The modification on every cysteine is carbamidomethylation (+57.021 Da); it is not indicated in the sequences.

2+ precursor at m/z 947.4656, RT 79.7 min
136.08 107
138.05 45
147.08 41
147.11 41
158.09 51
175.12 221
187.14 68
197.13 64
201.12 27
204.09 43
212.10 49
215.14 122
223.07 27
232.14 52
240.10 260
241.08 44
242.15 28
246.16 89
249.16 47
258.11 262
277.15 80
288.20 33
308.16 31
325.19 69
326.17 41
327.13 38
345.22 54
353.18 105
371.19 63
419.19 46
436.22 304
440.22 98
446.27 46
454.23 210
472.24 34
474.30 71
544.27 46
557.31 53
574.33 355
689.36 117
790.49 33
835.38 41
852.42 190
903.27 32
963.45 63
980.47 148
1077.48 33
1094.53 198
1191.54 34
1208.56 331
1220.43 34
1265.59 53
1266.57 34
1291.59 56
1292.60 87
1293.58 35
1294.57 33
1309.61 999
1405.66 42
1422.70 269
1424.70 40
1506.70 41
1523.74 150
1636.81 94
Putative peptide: EQLTITNNQYDQTVAR, probability 99%
Modified residues: none
Molecular formula: C79H128N24O30
Mass error: -3.3 ppm
Matched intensity: 78%
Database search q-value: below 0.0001
Protein: V-type proton ATPase subunit H (A0A5K4F3X0)
Observed mass: 1892.917 Da
Order taken from the database: E1-Q2
Assignments:
175.12	y1
246.16	y2
345.22	y3
446.27	y4
574.33	y5
689.36	y6
852.42	y7
980.47	y8
1094.53	y9
1208.56	y10
1309.61	y11
1422.70	y12
1523.74	y13
1636.81	y14
258.11	b2
371.19	b3
472.24	b4
158.09	y1-NH3
557.31	y5-NH3
835.38	y7-NH3
963.45	y8-NH3
1077.48	y9-NH3
1191.54	y10-NH3
1291.59	y11-H2O
1292.60	y11-NH3
1405.66	y12-NH3
1506.70	y13-NH3
240.10	b2-H2O
241.08	b2-NH3
353.18	b3-H2O
454.23	b4-H2O
187.14	internal-LT-CO
197.13	internal-LT-H2O
201.12	internal-TV
215.14	internal-LT
242.15	internal-QL
136.08	Y immonium

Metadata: The sample analysed here came from Schistosoma mansoni. Sample conditions: material: male head; time: adult, 45 days after mouse infection; sex: male. Digested with trypsin.